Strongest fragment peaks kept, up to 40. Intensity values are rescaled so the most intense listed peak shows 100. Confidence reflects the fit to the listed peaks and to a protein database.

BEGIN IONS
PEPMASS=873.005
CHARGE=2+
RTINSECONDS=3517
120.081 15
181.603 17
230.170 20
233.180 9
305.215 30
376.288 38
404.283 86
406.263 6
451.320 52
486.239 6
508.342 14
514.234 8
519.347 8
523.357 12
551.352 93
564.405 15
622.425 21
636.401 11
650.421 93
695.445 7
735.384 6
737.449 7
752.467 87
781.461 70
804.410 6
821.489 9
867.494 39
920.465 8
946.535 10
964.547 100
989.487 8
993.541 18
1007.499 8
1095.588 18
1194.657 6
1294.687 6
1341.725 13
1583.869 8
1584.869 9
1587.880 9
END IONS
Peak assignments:
y1+: 451.320
y2+: 564.405
y3+: 695.445
y4+: 752.467
y5+: 867.494
y6+: 964.547
y7+: 1095.588
y8+: 1194.657
y9+: 1341.725
b1+: 404.283
b2+: 551.352
b3+: 650.421
b4+: 781.461
b6+: 993.541
b9+: 1294.687
a1+: 376.288
a2+: 523.357
a3+: 622.425
internal PN(+0.98)GML: 514.234
imm F: 120.081
intact tag: 305.215
Proposed peptides:
1) (+304.21)-VFVMPN(+0.98)GMLK(+304.21) (prob. 0.99)
Mods: a TMTpro tag on the N-terminus, deamidation on N6 and a TMTpro tag on K10
Theoretical neutral mass: 1743.9913 Da
Share of listed intensity explained: 82%
Cleavages seen: 9 of 9
Species: Mus musculus
Measured neutral mass: 1743.995 Da

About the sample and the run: Source organism: Mus musculus. The sample: multiplex: pooled TMTpro-16plex channels of mixed experimental conditions. The protease here was trypsin. Data were collected with HCD fragmentation on Orbitrap Eclipse.